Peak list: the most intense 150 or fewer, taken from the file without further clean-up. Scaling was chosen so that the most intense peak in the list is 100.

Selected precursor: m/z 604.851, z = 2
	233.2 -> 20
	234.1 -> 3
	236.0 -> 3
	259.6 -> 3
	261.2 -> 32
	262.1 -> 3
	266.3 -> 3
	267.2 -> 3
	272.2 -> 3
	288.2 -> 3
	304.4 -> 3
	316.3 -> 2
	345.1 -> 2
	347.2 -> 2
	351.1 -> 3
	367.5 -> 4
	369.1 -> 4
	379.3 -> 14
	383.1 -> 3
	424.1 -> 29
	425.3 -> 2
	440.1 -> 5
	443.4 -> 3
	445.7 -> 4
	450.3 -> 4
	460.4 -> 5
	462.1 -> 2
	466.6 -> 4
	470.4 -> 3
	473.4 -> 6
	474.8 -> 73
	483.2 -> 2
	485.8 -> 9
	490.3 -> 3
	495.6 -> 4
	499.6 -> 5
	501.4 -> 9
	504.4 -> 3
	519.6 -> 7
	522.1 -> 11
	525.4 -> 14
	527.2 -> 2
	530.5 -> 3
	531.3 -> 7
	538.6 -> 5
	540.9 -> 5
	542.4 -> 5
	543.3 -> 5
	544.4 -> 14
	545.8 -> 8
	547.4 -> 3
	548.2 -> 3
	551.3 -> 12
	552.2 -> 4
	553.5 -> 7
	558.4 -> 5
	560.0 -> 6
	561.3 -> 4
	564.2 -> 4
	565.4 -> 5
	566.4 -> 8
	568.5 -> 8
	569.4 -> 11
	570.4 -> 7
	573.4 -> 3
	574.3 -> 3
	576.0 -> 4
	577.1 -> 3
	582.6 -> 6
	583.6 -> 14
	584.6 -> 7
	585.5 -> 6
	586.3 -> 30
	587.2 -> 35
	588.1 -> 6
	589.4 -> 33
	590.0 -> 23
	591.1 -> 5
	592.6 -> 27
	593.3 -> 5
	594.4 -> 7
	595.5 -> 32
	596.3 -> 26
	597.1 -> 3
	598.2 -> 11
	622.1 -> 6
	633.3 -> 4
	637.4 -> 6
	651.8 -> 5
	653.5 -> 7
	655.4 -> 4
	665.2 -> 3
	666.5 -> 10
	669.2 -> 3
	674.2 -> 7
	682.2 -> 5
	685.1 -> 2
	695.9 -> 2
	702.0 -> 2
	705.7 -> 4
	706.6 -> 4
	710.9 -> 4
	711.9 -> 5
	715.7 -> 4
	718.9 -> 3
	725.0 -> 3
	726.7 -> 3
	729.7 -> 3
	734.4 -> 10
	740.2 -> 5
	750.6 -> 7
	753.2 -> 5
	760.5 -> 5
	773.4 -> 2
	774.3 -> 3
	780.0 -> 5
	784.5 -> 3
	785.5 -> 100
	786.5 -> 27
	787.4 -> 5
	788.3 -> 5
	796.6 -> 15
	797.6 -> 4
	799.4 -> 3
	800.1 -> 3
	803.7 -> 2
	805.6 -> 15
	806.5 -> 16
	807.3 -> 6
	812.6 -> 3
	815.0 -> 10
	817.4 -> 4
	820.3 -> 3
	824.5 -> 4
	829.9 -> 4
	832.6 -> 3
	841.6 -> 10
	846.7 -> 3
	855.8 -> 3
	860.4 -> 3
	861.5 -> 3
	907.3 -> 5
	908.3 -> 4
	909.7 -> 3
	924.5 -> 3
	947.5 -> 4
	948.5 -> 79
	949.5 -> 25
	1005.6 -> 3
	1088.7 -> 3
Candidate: FLYPLDISIK
Probability correct: 95%
Modifications: none; Molecular formula: C60H93N11O15; Calculated monoisotopic mass: 1207.6853 Da; Share of listed intensity explained: 31%; Backbone bonds with an ion: 4 of 9; Organism: Ceratopteris richardii
What each peak is: 233.2: a2 | 261.2: b2 | 347.2: y3 | 424.1: b3 | 460.4: y4 | 474.8: y8^2 | 595.5: parent-H2O^2 | 785.5: y7 | 786.5: y7+i | 948.5: y8

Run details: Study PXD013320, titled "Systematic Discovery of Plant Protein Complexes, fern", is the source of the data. The origin of the sample is Ceratopteris richardii. Experimental condition: run type: fraction series; material: frond extract; extract: native extract, size exclusion chromatography. Enzyme: trypsin. MS/MS acquired on Orbitrap Fusion. The fragment scans are low resolution (about ±0.5 m/z).